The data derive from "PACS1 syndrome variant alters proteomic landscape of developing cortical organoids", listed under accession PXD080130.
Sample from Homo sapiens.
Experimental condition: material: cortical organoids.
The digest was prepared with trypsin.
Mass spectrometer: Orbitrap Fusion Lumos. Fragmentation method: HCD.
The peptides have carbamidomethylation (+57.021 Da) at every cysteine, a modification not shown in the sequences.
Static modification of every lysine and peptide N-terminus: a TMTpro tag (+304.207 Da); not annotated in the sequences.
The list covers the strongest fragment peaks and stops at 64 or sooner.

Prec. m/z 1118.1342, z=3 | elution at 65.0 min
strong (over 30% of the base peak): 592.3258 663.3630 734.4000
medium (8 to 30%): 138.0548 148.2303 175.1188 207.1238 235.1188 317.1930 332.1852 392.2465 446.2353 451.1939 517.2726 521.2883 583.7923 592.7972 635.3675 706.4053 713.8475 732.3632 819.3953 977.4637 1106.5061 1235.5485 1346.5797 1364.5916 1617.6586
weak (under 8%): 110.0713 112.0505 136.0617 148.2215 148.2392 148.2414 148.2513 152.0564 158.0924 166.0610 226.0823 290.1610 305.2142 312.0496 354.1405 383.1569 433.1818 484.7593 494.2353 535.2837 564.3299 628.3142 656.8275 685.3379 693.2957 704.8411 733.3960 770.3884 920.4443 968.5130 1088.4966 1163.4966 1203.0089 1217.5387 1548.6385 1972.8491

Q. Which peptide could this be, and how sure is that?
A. SEAAAPHTDAGGGLS(+79.97)S(+79.97)DEEEGTSSQAEAAR
How sure: confident

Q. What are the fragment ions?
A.
110.0713: Imm-H
158.0924: y1-NH3
175.1188: y1
207.1238: internal PH-CO
235.1188: internal PH
305.2142: intact tag
317.1930: y3
354.1405: internal HTD
392.2465: b1
446.2353: y4
451.1939: internal PHTD
484.7593: b7++
517.2726: y5
521.2883: b2
535.2837: b8++
564.3299: a3
583.7923: b9-H2O++
592.3258: b3
592.7972: b9++
628.3142: b10++
635.3675: a4
656.8275: b11++
663.3630: b4
685.3379: b12++
704.8411: b13-H2O++
706.4053: a5
713.8475: b13++
732.3632: y7
734.4000: b5
770.3884: b14++
819.3953: y8
920.4443: y9
968.5130: b7
977.4637: y10
1088.4966: y11-H2O
1106.5061: y11
1217.5387: y12-H2O
1235.5485: y12
1346.5797: y13-H2O
1364.5916: y13
1548.6385: y15-H3PO4

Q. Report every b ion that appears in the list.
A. b1, b2, b3, b4, b5, b7, b8, b9, b10, b11, b12, b13 and b14.

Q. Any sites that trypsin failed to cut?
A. Count: 0.

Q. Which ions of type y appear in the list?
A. y1, y3, y4, y5, y7, y8, y9, y10, y11, y12 and y13.

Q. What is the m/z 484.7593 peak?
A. At m/z 484.7593: b7++, corresponding to the first 7 residues (SEAAAPH), charge 2+.